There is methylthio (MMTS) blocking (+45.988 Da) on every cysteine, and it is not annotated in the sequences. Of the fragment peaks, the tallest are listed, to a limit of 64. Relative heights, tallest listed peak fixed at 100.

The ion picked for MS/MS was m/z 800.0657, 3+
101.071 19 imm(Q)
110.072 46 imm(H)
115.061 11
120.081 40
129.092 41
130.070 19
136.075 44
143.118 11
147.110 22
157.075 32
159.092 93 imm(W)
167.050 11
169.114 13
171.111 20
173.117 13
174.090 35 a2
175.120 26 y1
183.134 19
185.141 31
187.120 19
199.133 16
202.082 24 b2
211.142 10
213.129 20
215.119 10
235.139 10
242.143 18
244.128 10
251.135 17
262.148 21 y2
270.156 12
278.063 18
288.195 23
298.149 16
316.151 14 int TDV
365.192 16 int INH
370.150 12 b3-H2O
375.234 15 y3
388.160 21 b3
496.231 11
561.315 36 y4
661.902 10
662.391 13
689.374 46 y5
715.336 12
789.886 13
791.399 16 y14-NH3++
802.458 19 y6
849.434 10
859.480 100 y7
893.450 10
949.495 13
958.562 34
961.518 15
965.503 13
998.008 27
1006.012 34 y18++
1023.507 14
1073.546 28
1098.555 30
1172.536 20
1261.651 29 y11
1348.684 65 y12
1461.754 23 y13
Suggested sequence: NSWNAINHLSSTDVGLQWLSR (secure)
PTMs: none; Chemical formula: C105H160N32O33; Precursor mass error: -3.0 ppm; Matched intensity: 47%; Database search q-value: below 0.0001; Measured neutral mass: 2397.175 Da; Order not shown by the fragments: N1-S2, N4-H8, S11-V14

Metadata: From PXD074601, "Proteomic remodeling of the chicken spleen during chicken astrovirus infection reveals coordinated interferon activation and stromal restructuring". The sample under study is from Gallus gallus. Sample details: strain: specific-pathogen-free White Leghorn; material: spleen; time: 4 days post-infection. The digest was prepared with trypsin. Source instrument: Q Exactive.